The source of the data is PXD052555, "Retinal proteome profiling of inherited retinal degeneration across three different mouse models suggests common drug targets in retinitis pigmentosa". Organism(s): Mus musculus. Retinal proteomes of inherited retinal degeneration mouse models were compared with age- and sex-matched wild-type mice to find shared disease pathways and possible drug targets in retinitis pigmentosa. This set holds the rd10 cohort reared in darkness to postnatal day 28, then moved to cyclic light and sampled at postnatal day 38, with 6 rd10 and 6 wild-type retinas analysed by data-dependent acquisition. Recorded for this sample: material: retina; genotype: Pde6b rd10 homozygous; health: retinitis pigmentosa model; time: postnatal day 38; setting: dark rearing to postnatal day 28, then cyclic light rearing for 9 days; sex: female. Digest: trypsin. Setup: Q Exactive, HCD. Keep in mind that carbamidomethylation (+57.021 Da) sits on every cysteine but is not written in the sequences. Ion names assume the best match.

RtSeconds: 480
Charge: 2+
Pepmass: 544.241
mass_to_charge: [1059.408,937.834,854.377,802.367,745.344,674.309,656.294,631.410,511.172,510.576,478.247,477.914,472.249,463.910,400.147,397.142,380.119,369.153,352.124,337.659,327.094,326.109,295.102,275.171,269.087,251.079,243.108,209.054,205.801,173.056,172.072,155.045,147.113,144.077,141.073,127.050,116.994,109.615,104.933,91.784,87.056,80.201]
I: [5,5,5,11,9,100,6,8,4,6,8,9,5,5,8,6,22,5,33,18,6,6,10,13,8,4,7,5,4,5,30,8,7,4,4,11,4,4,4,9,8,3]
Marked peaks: 147.113: y1 +K, 275.171: y3 +GA, 674.309: y7, 337.659: y7^2, 745.344: y8 +A, 802.367: y9 +G, 172.072: b2 +GN, 656.294: y7-18, 155.045: b2-17, 269.087: b3-17, 326.109: b4-17, 397.142: b5-17, 144.077: a2, 173.056: int(DG), 243.108: int(NGA), 400.147: int(P(ox)GND), 87.056: immonium N
Peptide matches:
1) GNNGAP(ox)GNDGAK, 70%